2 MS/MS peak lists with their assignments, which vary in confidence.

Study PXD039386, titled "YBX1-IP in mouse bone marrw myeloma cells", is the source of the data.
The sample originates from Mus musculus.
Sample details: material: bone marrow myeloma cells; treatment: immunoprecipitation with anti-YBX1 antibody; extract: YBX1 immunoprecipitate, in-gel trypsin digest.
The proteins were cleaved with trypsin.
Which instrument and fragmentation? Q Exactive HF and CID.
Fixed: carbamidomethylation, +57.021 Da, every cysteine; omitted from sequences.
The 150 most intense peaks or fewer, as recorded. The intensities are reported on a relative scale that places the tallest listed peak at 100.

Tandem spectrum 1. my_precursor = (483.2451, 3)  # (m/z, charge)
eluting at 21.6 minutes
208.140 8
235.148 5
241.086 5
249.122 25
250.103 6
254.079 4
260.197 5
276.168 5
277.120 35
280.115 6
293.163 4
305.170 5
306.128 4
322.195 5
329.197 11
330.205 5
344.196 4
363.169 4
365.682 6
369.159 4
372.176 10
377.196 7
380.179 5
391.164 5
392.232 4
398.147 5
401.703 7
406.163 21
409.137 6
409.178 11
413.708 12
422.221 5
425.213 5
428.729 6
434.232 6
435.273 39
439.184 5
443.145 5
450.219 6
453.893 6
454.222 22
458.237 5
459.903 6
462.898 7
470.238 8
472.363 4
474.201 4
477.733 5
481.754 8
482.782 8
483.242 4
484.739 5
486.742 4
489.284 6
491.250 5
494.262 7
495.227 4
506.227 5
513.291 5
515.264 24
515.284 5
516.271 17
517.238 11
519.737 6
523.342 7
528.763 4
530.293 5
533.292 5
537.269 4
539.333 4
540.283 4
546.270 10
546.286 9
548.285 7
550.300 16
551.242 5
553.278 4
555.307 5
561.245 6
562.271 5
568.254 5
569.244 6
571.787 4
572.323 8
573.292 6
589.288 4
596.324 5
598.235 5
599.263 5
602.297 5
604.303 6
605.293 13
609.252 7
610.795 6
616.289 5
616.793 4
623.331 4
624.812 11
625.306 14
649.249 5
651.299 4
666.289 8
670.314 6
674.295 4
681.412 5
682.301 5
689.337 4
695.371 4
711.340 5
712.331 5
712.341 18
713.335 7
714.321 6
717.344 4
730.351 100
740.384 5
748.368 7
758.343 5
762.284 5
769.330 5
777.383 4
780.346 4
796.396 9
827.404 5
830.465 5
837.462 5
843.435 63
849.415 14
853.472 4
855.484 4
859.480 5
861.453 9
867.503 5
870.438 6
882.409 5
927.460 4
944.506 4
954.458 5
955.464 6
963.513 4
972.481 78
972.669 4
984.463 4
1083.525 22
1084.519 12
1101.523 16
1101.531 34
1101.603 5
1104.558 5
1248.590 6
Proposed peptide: LNFTGRGEPDSVR
Reliability: 0.25
Precursor neutral mass: 1446.713 Da
Explained peaks:
- y7²⁺, 380.179
- y8²⁺, 458.237
- y9-H2O²⁺, 477.733
- precursor³⁺, 483.242
- b9²⁺, 486.742
- b5-H2O, 515.264
- b5-H2O 13C, 516.271
- y10²⁺, 537.269
- y5, 573.292
- y11-NH3²⁺, 602.297
- y11²⁺, 610.795
- y9-H2O, 954.458
- b9-NH3, 955.464
- b9, 972.481

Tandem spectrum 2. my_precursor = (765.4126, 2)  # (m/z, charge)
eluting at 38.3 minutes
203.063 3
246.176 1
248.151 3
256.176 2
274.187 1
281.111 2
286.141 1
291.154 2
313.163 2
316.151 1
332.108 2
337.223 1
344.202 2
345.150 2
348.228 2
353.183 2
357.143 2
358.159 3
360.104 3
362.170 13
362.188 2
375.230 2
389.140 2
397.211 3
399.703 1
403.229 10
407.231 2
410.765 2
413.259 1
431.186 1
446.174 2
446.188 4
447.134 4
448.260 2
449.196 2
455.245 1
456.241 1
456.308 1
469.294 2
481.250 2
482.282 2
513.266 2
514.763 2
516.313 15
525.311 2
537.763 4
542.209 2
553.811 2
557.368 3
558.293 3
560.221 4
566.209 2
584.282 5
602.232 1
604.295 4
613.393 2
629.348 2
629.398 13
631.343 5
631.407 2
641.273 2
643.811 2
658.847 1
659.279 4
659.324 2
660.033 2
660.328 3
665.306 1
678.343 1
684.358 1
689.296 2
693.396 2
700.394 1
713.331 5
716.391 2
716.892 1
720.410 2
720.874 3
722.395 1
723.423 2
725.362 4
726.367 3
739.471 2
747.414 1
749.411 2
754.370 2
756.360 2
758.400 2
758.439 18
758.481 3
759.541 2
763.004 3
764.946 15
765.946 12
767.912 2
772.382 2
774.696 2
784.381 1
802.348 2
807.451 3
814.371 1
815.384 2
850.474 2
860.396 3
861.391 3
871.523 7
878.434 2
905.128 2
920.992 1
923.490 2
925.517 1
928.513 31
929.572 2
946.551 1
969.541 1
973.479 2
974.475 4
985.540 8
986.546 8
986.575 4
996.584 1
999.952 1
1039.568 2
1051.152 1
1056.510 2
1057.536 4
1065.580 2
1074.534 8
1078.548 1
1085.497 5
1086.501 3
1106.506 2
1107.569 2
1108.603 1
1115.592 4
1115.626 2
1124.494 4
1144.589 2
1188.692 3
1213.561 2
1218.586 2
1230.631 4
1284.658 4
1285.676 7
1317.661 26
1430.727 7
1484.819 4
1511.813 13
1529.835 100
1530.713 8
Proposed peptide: VISDEDLELLLDR
Reliability: 0.95
Calculated monoisotopic mass: 1528.7985 Da; Backbone bonds with an ion: 9 of 12; Protein: Lymphocyte-specific helicase (Hells, Q60848); Precursor neutral mass: 1528.811 Da
Explained peaks:
- int(ISD), 316.151
- int(SDE), 332.108
- int(EDL), 358.159
- int(DED), 360.104
- b4-H2O, 397.211
- y3, 403.229
- int(SDED), 447.134
- y4, 516.313
- y9²⁺, 558.293
- y5, 629.398
- b6-H2O, 641.273
- b6, 659.279
- y11²⁺, 659.324
- b7-H2O, 754.370
- y6, 758.439
- b7, 772.382
- y7, 871.523
- y8-NH3, 969.541
- y9, 1115.592
- y10, 1230.631
- y11, 1317.661
- y12, 1430.727